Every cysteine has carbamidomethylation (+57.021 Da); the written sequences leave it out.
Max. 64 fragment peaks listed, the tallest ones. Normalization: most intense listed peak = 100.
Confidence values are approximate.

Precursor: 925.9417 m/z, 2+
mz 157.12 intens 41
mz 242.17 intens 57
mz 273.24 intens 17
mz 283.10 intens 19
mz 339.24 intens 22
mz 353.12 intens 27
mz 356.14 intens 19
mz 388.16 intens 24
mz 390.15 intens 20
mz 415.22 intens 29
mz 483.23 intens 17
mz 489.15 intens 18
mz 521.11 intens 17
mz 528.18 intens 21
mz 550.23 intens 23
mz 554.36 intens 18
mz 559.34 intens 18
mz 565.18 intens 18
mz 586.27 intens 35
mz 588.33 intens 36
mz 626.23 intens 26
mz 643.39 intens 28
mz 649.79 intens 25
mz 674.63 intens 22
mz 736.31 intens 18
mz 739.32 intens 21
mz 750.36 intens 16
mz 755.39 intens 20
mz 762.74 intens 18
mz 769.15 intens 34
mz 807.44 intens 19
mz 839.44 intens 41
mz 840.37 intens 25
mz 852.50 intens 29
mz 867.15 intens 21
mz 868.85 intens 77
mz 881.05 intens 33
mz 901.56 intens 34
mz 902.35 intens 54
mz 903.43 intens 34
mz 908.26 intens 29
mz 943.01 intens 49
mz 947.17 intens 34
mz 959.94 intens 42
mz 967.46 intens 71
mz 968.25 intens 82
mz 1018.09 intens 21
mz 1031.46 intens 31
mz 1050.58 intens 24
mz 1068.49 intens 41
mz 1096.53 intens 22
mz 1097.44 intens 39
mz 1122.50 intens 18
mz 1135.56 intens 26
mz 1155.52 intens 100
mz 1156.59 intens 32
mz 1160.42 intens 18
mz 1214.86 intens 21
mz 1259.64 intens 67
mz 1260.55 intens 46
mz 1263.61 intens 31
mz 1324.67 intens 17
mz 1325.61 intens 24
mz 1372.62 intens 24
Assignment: TAQNLYEQGFITYM(ox)R
Confidence: very likely, 90%
PTMs: oxidation on M14; Mass error: +1.1 ppm; Explained intensity: 14%; Bonds covered: 6 of 14; Source protein: DNA topoisomerase 1 (topA, Q11AC4); Protein positions: 308-322; Observed mass: 1849.869 Da
Ions assigned:
586.27: y4
903.43: y7
1031.46: y8
1160.42: y9
415.22: b4
528.18: b5
157.12: y1-H2O
283.10: b3-H2O
1135.56: b10-NH3
273.24: a3

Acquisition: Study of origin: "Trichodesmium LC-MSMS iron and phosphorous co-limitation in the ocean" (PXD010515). Species of origin: Trichodesmium erythraeum IMS101. Sample conditions: strain: IMS101. Digestion: trypsin. Data acquired on Orbitrap Fusion. MS2 resolution: low (0.5 m/z tolerance).